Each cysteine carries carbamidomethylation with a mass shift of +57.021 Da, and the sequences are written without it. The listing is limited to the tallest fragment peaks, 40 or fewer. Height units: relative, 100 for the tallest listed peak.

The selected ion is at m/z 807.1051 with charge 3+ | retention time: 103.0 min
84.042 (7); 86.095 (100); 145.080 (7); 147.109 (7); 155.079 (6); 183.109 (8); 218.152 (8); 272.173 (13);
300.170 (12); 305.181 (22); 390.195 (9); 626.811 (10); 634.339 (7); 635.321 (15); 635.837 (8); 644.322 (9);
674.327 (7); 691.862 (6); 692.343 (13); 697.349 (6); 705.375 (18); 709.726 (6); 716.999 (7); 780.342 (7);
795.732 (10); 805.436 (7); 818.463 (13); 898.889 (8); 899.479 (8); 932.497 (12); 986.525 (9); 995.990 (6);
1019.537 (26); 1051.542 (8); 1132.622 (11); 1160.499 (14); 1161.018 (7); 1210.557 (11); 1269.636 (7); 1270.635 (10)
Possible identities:
1. WLLGGTSALSEATISNLADTLSAK 0.90
Mods: none
Error: +12.1 ppm
Explained intensity: 55%
Neutral mass: 2418.293 Da
Peak identities:
218.152  y2
305.181  y3
634.339  y6
705.375  y7
818.463  y8
932.497  y9
1019.537  y10
1132.622  y11
300.170  b2
986.525  b10
1051.542  y22-H2O^2+
1269.636  b13-H2O
272.173  a2
86.095  imm. L/I

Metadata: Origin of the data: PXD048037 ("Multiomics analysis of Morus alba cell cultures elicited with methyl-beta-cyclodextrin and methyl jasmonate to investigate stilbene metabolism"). Taxon: Morus alba. Experimental condition: material: suspension culture cells; extract: total protein, phenol extraction, tryptic digest. Protein cleavage by trypsin. The mass spectrometer used was 6550 iFunnel Q-TOF LC/MS, with CID as the fragmentation method.